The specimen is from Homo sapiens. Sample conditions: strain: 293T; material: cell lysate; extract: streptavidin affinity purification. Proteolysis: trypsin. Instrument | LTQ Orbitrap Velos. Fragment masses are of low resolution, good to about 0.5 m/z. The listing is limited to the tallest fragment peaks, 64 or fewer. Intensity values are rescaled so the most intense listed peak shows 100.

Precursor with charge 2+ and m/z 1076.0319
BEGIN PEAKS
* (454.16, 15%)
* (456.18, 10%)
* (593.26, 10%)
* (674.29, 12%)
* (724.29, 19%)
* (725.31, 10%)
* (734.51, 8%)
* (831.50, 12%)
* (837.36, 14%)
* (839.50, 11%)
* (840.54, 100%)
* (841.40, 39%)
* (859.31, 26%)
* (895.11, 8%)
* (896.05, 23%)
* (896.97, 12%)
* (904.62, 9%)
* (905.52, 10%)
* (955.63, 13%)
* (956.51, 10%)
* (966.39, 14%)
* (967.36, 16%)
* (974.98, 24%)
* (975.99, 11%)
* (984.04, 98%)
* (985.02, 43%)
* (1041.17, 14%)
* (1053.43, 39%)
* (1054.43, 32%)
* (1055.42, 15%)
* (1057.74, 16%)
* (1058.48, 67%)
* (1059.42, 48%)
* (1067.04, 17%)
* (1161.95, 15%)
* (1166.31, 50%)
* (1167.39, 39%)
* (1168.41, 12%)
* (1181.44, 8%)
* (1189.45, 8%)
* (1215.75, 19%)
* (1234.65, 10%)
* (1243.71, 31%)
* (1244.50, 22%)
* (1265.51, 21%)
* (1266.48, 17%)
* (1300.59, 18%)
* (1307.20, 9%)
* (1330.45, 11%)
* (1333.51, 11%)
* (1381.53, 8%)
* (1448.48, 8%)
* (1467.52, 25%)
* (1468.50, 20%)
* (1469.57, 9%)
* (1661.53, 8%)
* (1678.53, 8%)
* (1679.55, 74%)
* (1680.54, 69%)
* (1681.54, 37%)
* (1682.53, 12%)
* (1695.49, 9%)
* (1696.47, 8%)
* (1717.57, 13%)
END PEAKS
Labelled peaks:
456.18	y4
593.26	y5 +H
724.29	y6 +M
837.36	y7 +I
966.39	y8 +E
1053.43	y9 +S
1166.31	y10 +L
1265.51	y11 +V
1467.52	y13 +SD
734.51	y13²⁺
1679.55	y15 +PD
840.54	y15²⁺
984.04	y18²⁺ +GTE
1695.49	b16
1661.53	y15-H2O
454.16	b5-H2O
967.36	b10-H2O
1067.04	precursor-H2O²⁺
725.31	y6+i
1054.43	y9+i
1167.39	y10+i
1266.48	y11+i
1468.50	y13+i
1680.54	y15+i
1696.47	b16+i
Shortlist:
1. AIGTEPDSDVLSEIMHSFAK[Label:2H(4)], probability 99%
Calculated monoisotopic mass: 2150.0503 Da
Precursor mass error: -0.5 ppm
Matched intensity: 52%
Backbone bonds with an ion: 11 of 19
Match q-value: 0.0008
Protein's organism: Homo sapiens
Measured neutral mass: 2150.049 Da
Order taken from the database: A1-I2, G3-E5, P6-D7, S8-D9, S17-K20